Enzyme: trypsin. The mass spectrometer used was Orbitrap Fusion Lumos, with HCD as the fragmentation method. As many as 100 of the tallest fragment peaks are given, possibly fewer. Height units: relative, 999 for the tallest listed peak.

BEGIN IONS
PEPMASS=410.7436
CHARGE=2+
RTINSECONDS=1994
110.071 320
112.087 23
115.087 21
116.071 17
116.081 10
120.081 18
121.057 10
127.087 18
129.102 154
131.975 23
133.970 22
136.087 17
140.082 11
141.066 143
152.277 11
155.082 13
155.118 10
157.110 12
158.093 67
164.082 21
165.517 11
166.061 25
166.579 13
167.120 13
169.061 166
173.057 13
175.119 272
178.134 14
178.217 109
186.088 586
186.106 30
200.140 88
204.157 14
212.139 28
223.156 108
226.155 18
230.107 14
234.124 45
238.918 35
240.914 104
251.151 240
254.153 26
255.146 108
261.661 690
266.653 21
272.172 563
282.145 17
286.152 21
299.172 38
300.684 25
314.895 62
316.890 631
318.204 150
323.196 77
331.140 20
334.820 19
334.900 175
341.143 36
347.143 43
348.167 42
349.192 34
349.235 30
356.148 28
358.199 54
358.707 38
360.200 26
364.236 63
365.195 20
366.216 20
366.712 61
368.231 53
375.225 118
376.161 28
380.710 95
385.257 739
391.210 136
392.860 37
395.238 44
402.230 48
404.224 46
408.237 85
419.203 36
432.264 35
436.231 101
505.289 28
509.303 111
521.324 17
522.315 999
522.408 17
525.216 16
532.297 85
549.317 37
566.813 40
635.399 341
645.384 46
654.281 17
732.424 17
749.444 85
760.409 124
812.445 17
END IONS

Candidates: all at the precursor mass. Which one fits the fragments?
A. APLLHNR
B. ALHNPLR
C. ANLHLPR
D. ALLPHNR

C, that is, ANLHLPR.

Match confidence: high, 99%
What each peak is:
110.071: imm. H
112.087: imm. R-NH3
157.110: y(1)-H2O
158.093: a(2)
169.061: b(2)-NH3
175.119: y(1)
186.088: b(2)
223.156: internal-LH-CO
251.151: internal-LH
255.146: y(2)-NH3
261.661: y(4)^2
272.172: y(2)
282.145: b(3)-NH3
299.172: b(3)
318.204: y(5)^2
364.236: internal-LHL
365.195: internal-NLH
366.712: y(6)-NH3^2
368.231: y(3)-NH3
375.225: y(6)^2
385.257: y(3)
402.230: precursor-NH3^2
408.237: a(4)
419.203: b(4)-NH3
436.231: b(4)
505.289: y(4)-NH3
521.324: a(5)
522.315: y(4)
549.317: b(5)
635.399: y(5)
749.444: y(6)